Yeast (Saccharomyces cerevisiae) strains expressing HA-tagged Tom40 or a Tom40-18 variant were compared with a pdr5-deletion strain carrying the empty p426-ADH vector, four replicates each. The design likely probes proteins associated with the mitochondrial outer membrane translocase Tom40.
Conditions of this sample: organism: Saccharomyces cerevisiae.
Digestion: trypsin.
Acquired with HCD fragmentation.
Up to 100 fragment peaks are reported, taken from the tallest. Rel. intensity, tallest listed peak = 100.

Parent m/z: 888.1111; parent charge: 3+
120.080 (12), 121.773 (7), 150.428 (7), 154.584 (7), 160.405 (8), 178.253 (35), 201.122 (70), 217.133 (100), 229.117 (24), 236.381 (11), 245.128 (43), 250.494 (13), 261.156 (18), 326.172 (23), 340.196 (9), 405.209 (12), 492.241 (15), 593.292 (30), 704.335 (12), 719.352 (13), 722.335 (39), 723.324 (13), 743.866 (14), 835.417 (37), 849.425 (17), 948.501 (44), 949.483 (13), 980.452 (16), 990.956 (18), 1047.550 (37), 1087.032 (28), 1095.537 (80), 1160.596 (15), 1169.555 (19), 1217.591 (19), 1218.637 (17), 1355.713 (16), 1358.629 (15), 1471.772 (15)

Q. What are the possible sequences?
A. {"DLPFPLENQHNFYVLIETSGSNK": "secure"}

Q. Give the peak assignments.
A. 261.156 -> y2 | 405.209 -> y4 | 492.241 -> y5 | 593.292 -> y6 | 722.335 -> y7 | 835.417 -> y8 | 948.501 -> y9 | 1047.550 -> y10 | 1095.537 -> y19(2+) | 1217.591 -> y21(2+) | 229.117 -> b2 | 326.172 -> b3 | 1087.032 -> y19-17(2+) | 201.122 -> a2 | 217.133 -> internal-PF-28 | 245.128 -> internal-PF | 719.352 -> internal-PLENQH | 120.080 -> imm F

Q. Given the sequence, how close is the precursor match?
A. The calculated m/z is 888.1098, so the error is +1.5 ppm.